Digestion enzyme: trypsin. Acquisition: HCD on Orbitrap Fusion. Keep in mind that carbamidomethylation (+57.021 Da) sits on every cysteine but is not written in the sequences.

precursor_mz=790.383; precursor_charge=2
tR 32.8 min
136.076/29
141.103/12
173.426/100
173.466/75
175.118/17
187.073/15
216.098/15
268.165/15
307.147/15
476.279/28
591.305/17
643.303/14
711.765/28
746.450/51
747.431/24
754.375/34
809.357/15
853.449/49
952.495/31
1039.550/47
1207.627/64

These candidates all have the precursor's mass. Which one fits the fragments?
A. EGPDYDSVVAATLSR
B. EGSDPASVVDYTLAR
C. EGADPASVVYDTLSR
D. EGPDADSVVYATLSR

EGADPASVVYDTLSR, option C.

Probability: 99%
Identified fragments: y1+ (175.12) | y4+ (476.28) | y5+ (591.31) | y6+ (754.38) | y7+ (853.45) | y8+ (952.50) | y9+ (1039.55) | y11+ (1207.63) | b2+ (187.07) | imm Y (136.08)